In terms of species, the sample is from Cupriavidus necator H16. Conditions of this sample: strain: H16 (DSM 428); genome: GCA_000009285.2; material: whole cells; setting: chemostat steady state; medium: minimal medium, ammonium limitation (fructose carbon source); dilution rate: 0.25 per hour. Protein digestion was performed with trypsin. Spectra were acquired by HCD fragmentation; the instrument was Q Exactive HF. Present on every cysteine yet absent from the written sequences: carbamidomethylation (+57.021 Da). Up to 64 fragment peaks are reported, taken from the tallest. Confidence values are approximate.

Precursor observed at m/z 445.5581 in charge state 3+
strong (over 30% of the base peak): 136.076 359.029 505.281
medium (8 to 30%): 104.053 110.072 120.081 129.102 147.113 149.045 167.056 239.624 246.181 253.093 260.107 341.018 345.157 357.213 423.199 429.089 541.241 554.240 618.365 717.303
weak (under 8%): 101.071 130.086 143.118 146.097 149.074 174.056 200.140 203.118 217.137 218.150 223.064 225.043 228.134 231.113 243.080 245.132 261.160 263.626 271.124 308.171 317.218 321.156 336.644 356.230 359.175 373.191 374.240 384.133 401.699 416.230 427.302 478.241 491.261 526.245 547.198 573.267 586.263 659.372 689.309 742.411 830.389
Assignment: GIHDMYLMQVK (99%)
Mods: none | Calculated mass: 1333.6523 Da | Precursor mass error: +0.2 ppm | Cleavages seen: 8 of 10 | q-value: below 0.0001 | Taxon: Cupriavidus necator | Neutral mass: 1333.652 Da | Residues the ladder does not order: G1-H3
Peak identities: [(147.113, "y1"), (246.181, "y2"), (374.240, "y3"), (505.281, "y4"), (618.365, "y5"), (308.171, "b3"), (423.199, "b4"), (554.240, "b5"), (717.303, "b6"), (830.389, "b7"), (129.102, "y1-H2O"), (130.086, "y1-NH3"), (356.230, "y3-H2O"), (357.213, "y3-NH3"), (586.263, "b10-NH3²⁺"), (143.118, "a2"), (526.245, "a5"), (689.309, "a6"), (359.175, "MQV internal"), (373.191, "LMQ internal"), (384.133, "HDM internal"), (547.198, "HDMY internal"), (101.071, "immonium Q"), (104.053, "immonium M"), (110.072, "immonium H"), (136.076, "immonium Y")]